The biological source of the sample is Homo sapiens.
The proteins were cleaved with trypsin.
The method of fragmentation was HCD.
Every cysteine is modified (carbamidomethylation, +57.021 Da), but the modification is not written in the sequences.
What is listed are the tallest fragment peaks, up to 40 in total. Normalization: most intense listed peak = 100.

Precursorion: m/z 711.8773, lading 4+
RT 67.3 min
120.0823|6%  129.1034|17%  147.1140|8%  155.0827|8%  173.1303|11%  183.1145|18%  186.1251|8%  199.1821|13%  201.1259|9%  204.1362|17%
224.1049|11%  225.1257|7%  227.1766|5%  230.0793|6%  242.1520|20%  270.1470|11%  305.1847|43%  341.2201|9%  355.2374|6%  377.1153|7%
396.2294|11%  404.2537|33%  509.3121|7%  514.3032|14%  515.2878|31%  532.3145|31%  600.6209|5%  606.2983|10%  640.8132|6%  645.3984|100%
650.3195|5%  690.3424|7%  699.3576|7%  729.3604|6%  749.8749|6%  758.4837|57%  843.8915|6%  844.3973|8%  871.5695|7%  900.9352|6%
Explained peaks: 147.1140 -> y1+ | 204.1362 -> y2+ | 305.1847 -> y3+ | 404.2537 -> y4+ | 532.3145 -> y5+ | 645.3984 -> y6+ | 758.4837 -> y7+ | 871.5695 -> y8+ | 201.1259 -> b2+ | 749.8749 -> b13++ | 129.1034 -> y1-H2O+ | 186.1251 -> y2-H2O+ | 514.3032 -> y5-H2O+ | 515.2878 -> y5-NH3+ | 183.1145 -> b2-H2O+ | 270.1470 -> b3-H2O+ | 173.1303 -> a2+ | 155.0827 -> internal PG | 199.1821 -> internal LL-CO | 227.1766 -> internal LL | 230.0793 -> internal DN | 242.1520 -> internal LQ | 341.2201 -> internal NLL | 355.2374 -> internal LQL | 377.1153 -> internal M(ox)DN | 396.2294 -> internal PGLQ | 509.3121 -> internal PGLQL
Best hit: ISSPGLQLWTHYDVM(ox)DNLLIQVTGK (90%)
Mods: oxidation on M15
Chemical formula: C128H202N32O39S
Calculated monoisotopic mass: 2843.4528 Da
Precursor error: +9.6 ppm
Measured neutral mass: 2843.480 Da